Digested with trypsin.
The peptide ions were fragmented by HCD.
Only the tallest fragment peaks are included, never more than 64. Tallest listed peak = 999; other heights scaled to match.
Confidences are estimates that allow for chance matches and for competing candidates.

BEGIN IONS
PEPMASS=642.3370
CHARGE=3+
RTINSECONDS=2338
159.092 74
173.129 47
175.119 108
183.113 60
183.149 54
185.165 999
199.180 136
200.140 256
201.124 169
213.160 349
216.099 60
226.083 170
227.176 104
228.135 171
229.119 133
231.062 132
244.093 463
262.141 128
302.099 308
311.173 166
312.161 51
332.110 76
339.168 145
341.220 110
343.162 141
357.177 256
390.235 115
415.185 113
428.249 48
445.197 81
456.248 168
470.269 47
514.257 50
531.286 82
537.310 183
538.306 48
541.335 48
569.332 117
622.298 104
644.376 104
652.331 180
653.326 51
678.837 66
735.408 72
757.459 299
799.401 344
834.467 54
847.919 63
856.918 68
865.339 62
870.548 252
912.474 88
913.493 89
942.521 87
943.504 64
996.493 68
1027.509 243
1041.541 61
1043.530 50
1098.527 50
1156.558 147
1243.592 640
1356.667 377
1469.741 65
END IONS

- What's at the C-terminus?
  Lysine, K.

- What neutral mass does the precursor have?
  The m/z less the proton mass (1.00728), all multiplied by 3, is 1923.989 Da.

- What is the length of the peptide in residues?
  Residue count: 16.

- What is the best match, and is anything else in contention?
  {"IVENILSEDIFDFKDK": "high"}

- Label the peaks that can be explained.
  LS-CO internal (173.129); LS-H2O internal (183.113); a2 (185.165); IL-CO internal (199.180); NI-CO internal (200.140); LS internal (201.124); b2 (213.160); EN-CO internal (216.099); EN-H2O internal (226.083); IL internal (227.176); NI internal (228.135); VE internal (229.119); EN internal (244.093); y2 (262.141); SED internal (332.110); ENI-H2O internal (339.168); NIL internal (341.220); VEN internal (343.162); ENI internal (357.177); y3 (390.235); a4 (428.249); b4 (456.248); y8²⁺ (514.257); y4 (537.310); a5 (541.335); b5 (569.332); y10²⁺ (622.298); y5 (652.331); y11²⁺ (678.837); y6 (799.401); y14-H2O²⁺ (847.919); y14²⁺ (856.918); y7 (912.474); b9-NH3 (996.493); y8 (1027.509); y9 (1156.558); y10 (1243.592); y11 (1356.667); y12 (1469.741)
Probably mixed in: DDALIILNEIR (2+, m/z 642.86): y1 (175.119); b2 (231.062); b3 (302.099); b4 (415.185); y4 (531.286); y5 (644.376); y6 (757.459); y7 (870.548)